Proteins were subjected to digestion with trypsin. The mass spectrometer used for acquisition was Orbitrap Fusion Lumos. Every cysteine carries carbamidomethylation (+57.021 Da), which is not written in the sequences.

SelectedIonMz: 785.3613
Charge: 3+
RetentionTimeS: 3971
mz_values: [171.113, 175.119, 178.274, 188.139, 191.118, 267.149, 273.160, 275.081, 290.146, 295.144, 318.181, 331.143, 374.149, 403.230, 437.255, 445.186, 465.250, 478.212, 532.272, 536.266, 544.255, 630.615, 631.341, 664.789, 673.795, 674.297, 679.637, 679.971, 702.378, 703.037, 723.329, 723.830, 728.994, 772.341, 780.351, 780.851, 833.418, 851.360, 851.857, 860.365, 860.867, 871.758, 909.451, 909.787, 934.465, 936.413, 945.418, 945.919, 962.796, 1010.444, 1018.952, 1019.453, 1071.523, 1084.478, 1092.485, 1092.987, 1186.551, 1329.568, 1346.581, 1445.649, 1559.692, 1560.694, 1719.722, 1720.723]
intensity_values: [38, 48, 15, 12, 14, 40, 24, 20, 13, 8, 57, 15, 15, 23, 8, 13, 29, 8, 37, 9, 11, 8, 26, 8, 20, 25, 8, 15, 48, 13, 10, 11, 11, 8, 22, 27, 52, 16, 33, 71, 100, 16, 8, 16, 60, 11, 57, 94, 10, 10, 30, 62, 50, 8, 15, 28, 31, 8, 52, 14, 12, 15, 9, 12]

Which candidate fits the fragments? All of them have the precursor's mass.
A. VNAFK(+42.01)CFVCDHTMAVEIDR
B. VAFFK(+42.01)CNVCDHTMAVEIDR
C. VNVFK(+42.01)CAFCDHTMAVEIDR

Option B: VAFFK(+42.01)CNVCDHTMAVEIDR.

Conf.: probable, 90%
Explained peaks: 171.113 (b2) | 175.119 (y1) | 267.149 (int(FF-CO)) | 275.081 (int(CN)) | 290.146 (y2) | 295.144 (int(FF)) | 318.181 (b3) | 331.143 (int(K(+42.01)C)) | 374.149 (int(CNV)) | 403.230 (y3) | 437.255 (a4) | 445.186 (int(K(+42.01)CN)) | 465.250 (b4) | 478.212 (int(FK(+42.01)C)) | 532.272 (y4) | 536.266 (y9++) | 544.255 (int(K(+42.01)CNV)) | 631.341 (y5) | 664.789 (y11-H2O++) | 673.795 (y11++) | 674.297 (y11++ isotope) | 679.637 (y16+++) | 679.971 (y16+++ isotope) | 702.378 (y6) | 723.329 (y12++) | 723.830 (y12++ isotope) | 780.351 (y13++) | 780.851 (y13++ isotope) | 833.418 (y7) | 851.360 (y14-H2O++) | 851.857 (y14-NH3++) | 860.365 (y14++) | 860.867 (y14++ isotope) | 934.465 (y8) | 936.413 (y15-H2O++) | 945.418 (y15++) | 945.919 (y15++ isotope) | 1010.444 (y16-NH3++) | 1018.952 (y16++) | 1019.453 (y16++ isotope) | 1071.523 (y9) | 1092.485 (y17++) | 1092.987 (y17++ isotope) | 1186.551 (y10) | 1346.581 (y11) | 1445.649 (y12) | 1559.692 (y13) | 1560.694 (y13 isotope) | 1719.722 (y14) | 1720.723 (y14 isotope)